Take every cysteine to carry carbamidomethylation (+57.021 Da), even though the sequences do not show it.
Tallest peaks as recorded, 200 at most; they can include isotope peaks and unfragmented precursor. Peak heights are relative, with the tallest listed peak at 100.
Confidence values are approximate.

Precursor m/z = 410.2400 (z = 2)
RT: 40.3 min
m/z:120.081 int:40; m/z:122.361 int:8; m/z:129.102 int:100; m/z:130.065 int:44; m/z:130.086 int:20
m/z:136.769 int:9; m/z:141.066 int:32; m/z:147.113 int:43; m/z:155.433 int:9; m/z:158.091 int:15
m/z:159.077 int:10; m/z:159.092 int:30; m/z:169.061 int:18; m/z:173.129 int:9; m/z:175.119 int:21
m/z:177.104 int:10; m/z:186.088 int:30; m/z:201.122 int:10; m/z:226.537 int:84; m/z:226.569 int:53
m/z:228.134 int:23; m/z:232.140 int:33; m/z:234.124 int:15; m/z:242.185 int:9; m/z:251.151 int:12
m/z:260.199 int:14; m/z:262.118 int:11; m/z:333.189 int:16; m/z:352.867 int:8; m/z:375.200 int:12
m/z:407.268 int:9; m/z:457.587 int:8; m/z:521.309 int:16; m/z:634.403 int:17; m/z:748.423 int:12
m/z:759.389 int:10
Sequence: ANLNFIK (confidence 99%)
Molecular formula: C38H62N10O10
Share of listed intensity explained: 43%
Backbone bonds with an ion: 6 of 6
Residues whose order the peaks leave open: none
Peak labels:
ion	m/z
Imm-F	120.081
y1-H2O	129.102
y1-NH3	130.086
y1	147.113
a2	158.091
b2-NH3	169.061
b2	186.088
y2-H2O	242.185
y2	260.199
LNF internal	375.200
y3	407.268
y4	521.309
y5	634.403
y6	748.423

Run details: Species of origin: Fomitopsis pinicola. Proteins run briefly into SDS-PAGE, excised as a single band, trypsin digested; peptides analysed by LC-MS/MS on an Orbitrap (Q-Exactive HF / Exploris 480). Proteins were cut into peptides with trypsin. Measurements were performed with Orbitrap Exploris 480 as the instrument.